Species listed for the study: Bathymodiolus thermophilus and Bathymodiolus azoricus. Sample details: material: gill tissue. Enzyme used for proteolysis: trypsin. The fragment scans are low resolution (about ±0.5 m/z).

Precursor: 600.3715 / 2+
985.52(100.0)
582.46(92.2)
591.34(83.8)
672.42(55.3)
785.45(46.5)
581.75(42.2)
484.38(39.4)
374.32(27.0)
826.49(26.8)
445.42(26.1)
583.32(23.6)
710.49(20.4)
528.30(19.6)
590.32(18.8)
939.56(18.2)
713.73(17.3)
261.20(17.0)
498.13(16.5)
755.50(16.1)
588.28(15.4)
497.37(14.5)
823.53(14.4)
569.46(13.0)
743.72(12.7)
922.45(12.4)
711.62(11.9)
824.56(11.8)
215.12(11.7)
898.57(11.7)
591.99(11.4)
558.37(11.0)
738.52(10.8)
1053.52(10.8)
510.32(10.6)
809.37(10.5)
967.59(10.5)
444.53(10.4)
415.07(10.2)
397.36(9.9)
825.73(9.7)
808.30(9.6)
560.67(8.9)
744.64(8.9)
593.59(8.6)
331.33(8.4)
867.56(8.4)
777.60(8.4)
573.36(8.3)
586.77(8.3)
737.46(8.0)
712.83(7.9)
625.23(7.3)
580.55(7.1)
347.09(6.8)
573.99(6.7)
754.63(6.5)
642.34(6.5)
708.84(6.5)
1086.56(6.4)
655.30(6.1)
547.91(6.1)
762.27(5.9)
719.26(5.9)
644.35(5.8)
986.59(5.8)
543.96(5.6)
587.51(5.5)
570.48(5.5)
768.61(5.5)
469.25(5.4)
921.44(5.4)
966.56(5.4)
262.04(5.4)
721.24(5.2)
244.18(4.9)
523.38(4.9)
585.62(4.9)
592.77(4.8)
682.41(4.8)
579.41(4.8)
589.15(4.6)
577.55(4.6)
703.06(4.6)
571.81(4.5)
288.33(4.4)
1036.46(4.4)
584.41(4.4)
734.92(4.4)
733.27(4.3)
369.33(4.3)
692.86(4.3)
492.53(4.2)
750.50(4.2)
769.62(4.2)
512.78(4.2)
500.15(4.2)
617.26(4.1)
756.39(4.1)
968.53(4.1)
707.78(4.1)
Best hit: ITSLINLALNK
ID confidence: 99%
Modifications: none
Precursor mass error: -0.1 ppm
Explained intensity: 45%
Bond coverage: 9 of 10
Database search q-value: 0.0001
Observed mass: 1198.728 Da
Annotated peaks:
215.12 → b2
244.18 → y2-NH3
261.20 → y2
374.32 → y3
445.42 → y4
484.38 → y9-H2O(2+)
510.32 → b5-H2O
528.30 → b5
558.37 → y5
591.34 → parent-H2O(2+)
642.34 → b6
672.42 → y6
737.46 → b7-H2O
738.52 → b7-NH3
755.50 → b7
756.39 → b7+i
785.45 → y7
826.49 → b8
898.57 → y8
939.56 → b9
967.59 → y9-H2O
985.52 → y9
986.59 → y9+i
1053.52 → b10